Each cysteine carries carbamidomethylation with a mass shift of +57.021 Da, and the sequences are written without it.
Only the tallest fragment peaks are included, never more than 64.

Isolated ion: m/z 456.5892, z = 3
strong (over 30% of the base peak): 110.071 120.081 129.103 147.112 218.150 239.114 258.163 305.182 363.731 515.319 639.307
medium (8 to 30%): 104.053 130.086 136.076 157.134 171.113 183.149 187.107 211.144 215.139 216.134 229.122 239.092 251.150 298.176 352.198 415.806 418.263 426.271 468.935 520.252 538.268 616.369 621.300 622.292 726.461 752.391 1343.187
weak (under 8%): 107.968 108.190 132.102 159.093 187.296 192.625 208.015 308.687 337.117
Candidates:
- THLGETLTPLSKA (confidence 99%)
Modified residues: none
Theoretical neutral mass: 1366.7456 Da
Error: +0.1 ppm
Explained intensity: 59%
From protein: Neurosecretory protein VGF (Vgf, Q0VGU4)
Protein's organism: Mus musculus
Observed mass: 1366.746 Da
Annotation: 218.150 is y2 +KA, 305.182 is y3 +S, 418.263 is y4 +L, 515.319 is y5 +P, 258.163 is y5++, 616.369 is y6 +T, 308.687 is y6++, 239.114 is b2 +TH, 352.198 is b3 +L, 639.307 is b6 +GET, 752.391 is b7 +L, 520.252 is b5-H2O, 621.300 is b6-H2O, 171.113 is internal LG, 183.149 is internal PL-CO, 211.144 is internal PL, 215.139 is internal TL, 216.134 is internal SK, 251.150 is internal HL, 298.176 is internal PLS, 426.271 is internal PLSK, 110.071 is immonium H

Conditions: Biological source: Mus musculus. Digested with trypsin. Setup: Q Exactive, HCD.